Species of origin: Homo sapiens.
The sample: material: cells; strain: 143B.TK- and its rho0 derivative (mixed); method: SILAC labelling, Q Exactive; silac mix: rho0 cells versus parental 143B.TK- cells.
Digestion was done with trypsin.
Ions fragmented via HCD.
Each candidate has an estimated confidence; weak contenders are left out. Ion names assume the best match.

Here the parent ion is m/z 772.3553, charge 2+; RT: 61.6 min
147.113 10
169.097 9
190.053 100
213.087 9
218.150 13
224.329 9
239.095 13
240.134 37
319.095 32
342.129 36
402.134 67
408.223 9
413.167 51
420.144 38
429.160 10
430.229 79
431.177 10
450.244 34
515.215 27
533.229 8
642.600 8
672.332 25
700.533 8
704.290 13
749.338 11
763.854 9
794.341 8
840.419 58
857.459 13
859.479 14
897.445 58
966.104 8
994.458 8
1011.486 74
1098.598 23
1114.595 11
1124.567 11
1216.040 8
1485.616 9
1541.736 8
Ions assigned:
* 147.11 = y1+ +K
* 218.15 = y2+ +A
* 430.23 = y4+ +PD
* 672.33 = y8+
* 840.42 = y10+ +PA
* 897.45 = y11+ +G
* 1011.49 = y12+ +N
* 1124.57 = y13+ +L
* 190.05 = b1+ +[Acetyl]-M[Oxidation]
* 319.10 = b2+ +E
* 420.14 = b3+ +T
* 533.23 = b4+ +L
* 704.29 = b6+ +NG
* 994.46 = y12-NH3+
* 402.13 = b3-H2O+
* 515.22 = b4-H2O+
* 169.10 = int PA
* 213.09 = int PD
Proposed sequence: [Acetyl]-M[Oxidation]ETLNGPAGGGAPDAK, 0.99
Intensity explained: 65%
Backbone bonds with an ion: 10 of 15
Protein's organism: Homo sapiens
Residues the ladder does not order: P7-A8, G9-A12, P13-D14